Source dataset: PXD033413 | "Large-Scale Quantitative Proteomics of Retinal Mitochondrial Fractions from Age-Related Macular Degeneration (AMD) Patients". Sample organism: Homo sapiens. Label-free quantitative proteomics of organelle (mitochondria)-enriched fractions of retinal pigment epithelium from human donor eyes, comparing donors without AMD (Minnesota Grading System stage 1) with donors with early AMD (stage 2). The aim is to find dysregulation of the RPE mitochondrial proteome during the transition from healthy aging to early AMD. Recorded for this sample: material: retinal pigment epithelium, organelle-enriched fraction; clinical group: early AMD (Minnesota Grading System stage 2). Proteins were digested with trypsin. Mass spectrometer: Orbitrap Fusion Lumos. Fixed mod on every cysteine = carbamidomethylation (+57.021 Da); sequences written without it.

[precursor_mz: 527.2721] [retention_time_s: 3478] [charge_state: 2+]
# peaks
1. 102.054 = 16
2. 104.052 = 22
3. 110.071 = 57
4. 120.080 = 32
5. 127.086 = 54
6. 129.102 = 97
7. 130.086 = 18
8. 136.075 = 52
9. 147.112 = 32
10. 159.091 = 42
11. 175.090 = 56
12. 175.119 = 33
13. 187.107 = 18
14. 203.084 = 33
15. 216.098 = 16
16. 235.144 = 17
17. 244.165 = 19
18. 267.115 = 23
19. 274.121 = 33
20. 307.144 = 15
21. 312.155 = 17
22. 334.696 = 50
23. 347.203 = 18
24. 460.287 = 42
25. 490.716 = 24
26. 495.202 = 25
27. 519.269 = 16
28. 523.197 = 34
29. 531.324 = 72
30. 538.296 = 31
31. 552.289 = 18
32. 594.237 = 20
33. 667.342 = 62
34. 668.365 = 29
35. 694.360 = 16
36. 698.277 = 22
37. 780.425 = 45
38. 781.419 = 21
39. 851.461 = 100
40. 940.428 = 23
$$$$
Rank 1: AMALEVTYR
How sure: very high
Modifications: none
Share of listed intensity explained: 35%
Backbone bonds with an ion: 5 of 8
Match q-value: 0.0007
From protein: ATP synthase peripheral stalk subunit b, mitochondrial (ATP5PB, P24539)
Residues: 175-183
Protein's organism: Homo sapiens
Termini: one end was not made by the enzyme
Residues the ladder does not order: A1-M2, V6-Y8
Peak identities:
ion	m/z
y1	175.12
y4	538.30
y5	667.34
y6	780.43
y7	851.46
b2	203.08
b3	274.12
a2	175.09
immonium E	102.05
immonium M	104.05
immonium Y	136.08